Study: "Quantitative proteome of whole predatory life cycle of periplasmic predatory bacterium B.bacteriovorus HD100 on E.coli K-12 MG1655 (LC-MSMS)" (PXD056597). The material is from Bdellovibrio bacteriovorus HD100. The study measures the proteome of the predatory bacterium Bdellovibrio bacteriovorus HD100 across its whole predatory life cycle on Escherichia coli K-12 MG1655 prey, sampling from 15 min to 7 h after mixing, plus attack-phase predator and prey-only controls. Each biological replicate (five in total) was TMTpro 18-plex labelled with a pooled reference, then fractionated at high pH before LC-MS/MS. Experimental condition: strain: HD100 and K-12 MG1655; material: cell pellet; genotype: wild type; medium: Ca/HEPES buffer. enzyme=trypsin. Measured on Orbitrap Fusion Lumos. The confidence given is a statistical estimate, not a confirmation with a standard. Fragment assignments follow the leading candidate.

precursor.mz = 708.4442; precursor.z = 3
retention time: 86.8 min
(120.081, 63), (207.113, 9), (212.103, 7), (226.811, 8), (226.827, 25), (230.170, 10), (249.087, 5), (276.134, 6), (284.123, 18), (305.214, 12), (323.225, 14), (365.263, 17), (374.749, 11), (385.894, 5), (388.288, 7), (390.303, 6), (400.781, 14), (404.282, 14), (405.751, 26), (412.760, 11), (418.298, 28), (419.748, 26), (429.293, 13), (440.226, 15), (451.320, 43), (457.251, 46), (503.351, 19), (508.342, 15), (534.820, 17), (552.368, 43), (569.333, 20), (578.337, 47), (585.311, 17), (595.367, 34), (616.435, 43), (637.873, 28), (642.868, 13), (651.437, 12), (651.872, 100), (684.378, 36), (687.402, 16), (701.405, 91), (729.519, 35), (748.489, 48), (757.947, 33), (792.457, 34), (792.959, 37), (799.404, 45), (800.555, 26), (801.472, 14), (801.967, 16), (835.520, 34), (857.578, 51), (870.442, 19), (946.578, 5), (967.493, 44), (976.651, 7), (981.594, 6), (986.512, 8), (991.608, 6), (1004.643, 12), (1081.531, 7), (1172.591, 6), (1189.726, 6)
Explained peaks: y1 at 451.320, y2 at 552.368, y3 at 651.437, y4 at 748.489, y4^2+ at 374.749, y5 at 835.520, y7 at 991.608, b1 at 404.282, b2 at 503.351, b3 at 616.435, b4 at 729.519, b5 at 800.555, b6 at 857.578, b7 at 1004.643, b9 at 1189.726, a7 at 976.651, int. AGF at 276.134, imm F at 120.081, cleaved tag at 305.214
Assignment: (+304.21)-VVILAGFQGVSPVTK(+304.21) (confidence 0.90)
Modified residues: a TMTpro tag on the N-terminus and a TMTpro tag on K15
Precursor mass error: +4.5 ppm
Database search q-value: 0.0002
Measured neutral mass: 2122.311 Da
Order taken from the database: none